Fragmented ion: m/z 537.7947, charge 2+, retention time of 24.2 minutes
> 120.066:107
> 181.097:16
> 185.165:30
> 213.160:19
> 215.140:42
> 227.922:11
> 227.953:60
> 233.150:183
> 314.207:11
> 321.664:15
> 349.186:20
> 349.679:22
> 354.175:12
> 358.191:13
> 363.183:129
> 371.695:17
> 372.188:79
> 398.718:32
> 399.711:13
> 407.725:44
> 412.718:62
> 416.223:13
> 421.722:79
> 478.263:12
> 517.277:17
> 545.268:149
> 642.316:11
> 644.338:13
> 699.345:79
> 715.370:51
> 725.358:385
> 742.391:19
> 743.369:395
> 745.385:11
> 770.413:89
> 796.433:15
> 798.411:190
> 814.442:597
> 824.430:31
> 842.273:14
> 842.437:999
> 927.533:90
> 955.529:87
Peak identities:
120.066  y1
185.165  internal-VI-CO
213.160  internal-VI
215.140  y2-H2O
233.150  y2
314.207  y3-H2O
321.664  b6(2+)
363.183  b7-H2O(2+)
372.188  b7(2+)
412.718  b8-H2O(2+)
416.223  b4
421.722  b8(2+)
478.263  b9(2+)
517.277  a5
545.268  b5
642.316  b6
715.370  a7
725.358  b7-H2O
743.369  b7
814.442  a8
824.430  b8-H2O
842.437  b8
927.533  a9
955.529  b9
Proposed peptide: TGRTEPTVIT [99%]
Modifications: none
Formula: C45H79N13O17
Monoisotopic mass: 1073.5717 Da
Precursor mass error: +2.9 ppm
Cleavages seen: 6 of 9
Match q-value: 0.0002
Order not fixed by the main ion series: T1-T4

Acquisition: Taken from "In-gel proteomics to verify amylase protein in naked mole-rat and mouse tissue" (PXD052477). Species in the dataset: Mus musculus and Heterocephalus glaber. Tissue homogenized in RIPA, SDS-PAGE, gel bands (22-65 kDa) excised, reduced, alkylated, trypsin digested, StageTip cleanup; nanoLC C18 on Orbitrap Exploris 480 with FAIMS (-40/-60 V), DDA top 12. Recorded for this sample: extract: in-gel tryptic digest. Digestion of the proteins employed trypsin. Recorded with HCD fragmentation (instrument: Orbitrap Exploris 480).